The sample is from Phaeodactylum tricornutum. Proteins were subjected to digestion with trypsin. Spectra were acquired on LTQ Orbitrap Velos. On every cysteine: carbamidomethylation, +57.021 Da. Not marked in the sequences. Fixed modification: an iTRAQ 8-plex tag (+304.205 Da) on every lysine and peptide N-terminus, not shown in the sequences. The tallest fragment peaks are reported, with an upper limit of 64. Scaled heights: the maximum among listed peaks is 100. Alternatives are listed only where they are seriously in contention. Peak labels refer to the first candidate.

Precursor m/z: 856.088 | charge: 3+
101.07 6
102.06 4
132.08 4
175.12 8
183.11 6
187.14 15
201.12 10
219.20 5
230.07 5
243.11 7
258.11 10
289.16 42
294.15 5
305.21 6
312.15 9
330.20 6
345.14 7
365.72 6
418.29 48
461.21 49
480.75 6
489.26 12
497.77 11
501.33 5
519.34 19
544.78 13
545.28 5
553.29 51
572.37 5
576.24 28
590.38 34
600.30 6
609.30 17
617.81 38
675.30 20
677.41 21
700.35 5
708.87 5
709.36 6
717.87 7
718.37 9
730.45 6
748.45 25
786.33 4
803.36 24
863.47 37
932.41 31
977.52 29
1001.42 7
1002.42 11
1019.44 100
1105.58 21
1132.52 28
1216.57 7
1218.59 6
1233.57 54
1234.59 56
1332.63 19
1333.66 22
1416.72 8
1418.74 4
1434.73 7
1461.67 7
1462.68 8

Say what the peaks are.
y_1 (175.12) | y_2 (289.16) | y_4 (461.21) | y_5 (576.24) | y_6 (675.30) | y_7 (803.36) | y_8 (932.41) | y_9 (1019.44) | y_10 (1132.52) | y_11 (1233.57) | y_12 (1332.63) | y_13 (1461.67) | b_1 (418.29) | b_2 (519.34) | b_3 (590.38) | b_4 (677.41) | b_5 (748.45) | b_6 (863.47) | b_7 (977.52) | b_8 (1105.58) | b_11 (1434.73) | y_7-NH3 (786.33) | y_9-H2O (1001.42) | b_2-H2O (501.33) | b_3-H2O (572.37) | b_5-H2O (730.45) | b_11-H2O (1416.72) | internal VT-H2O (183.11) | internal VT (201.12) | internal DN (230.07) | internal NQ (243.11) | internal QE (258.11) | internal SQ(deam)Q (345.14) | immonium Q (101.07) | immonium E (102.06) | tag ion (305.21) | y_13 M+1 (1462.68)

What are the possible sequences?
LTASADNQEVTISQ(deam)QVDGDNR
Assignment confidence: 98%
Competing matches: -

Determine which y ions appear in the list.
y1, y2, y4, y5, y6, y7, y8, y9, y10, y11, y12 and y13.

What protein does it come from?
Gfo/Idh/MocA-like oxidoreductase N-terminal domain-containing protein (PHATRDRAFT_49287, B7GA38), residues 173 to 193 (other genes whose proteins hold it: 1).

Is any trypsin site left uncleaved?
Count: 0.